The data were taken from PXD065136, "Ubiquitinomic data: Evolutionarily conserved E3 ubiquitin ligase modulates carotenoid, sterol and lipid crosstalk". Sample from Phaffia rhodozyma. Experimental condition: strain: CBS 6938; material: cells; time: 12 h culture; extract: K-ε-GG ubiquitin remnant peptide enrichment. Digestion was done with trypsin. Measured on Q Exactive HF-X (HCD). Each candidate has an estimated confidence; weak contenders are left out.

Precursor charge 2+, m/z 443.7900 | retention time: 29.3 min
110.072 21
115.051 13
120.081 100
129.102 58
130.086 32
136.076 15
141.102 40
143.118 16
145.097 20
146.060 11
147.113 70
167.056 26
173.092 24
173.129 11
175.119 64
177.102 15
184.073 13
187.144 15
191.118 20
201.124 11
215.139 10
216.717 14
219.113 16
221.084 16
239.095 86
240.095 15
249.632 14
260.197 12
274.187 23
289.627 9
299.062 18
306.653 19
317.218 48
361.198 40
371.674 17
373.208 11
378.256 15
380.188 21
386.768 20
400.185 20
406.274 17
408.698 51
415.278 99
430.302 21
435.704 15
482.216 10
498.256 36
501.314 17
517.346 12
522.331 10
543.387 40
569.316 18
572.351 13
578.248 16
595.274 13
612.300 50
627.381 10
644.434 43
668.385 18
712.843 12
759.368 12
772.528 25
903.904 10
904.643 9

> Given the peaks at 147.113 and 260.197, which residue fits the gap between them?
Here the gap is 113.084, a match for leucine or isoleucine (L/I) with its residue mass of 113.084.

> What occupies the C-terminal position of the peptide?
Residue: lysine (K).

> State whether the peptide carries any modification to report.
Affirmative: a diglycine remnant of ubiquitin on K1.

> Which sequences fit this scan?
1. K(gg)TLIGIK (prob. 99%)

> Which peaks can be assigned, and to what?
147.11 (y1), 129.10 (y1-H2O), 317.22 (y3), 644.43 (y6), 543.39 (y5), 130.09 (y1-NH3), 430.30 (y4), 260.20 (y2), 627.38 (b5)

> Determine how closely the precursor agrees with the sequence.
The calculated m/z comes out at 443.7897, for an error of +0.8 ppm.